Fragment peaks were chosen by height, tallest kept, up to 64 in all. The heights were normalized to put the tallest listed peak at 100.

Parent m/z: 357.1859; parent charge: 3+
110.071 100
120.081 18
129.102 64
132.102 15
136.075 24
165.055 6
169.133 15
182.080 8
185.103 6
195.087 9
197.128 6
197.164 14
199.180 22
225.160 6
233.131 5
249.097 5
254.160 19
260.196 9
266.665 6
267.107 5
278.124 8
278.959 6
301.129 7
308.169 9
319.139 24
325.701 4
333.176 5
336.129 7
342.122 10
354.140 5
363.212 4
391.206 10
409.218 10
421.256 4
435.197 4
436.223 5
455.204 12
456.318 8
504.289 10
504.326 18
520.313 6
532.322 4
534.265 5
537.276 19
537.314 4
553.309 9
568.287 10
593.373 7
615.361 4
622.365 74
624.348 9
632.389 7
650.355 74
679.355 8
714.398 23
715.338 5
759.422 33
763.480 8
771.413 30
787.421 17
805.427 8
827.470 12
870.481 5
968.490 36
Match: TPRPEGLHY [very strong]
Mods: none | Error: +0.6 ppm | Order not fixed by the main ion series: P4-L7
Identified fragments:
182.080 → y1+
319.139 → y2+
715.338 → y6+
436.223 → y7++
968.490 → y8+
301.129 → y2-H2O+
308.169 → internal-GLH
534.265 → internal-PEGLH
537.276 → internal-PRPEG
650.355 → internal-PRPEGL
110.071 → imm H
136.075 → imm Y

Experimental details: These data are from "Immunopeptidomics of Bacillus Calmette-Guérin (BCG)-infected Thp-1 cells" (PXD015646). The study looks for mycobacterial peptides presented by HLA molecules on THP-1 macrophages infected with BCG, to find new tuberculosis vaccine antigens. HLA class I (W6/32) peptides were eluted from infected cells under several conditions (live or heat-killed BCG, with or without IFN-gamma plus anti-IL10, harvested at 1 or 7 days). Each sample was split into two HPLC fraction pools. The spectra come from peptides that were not subjected to protease digestion. MS instrument: Orbitrap Fusion Lumos.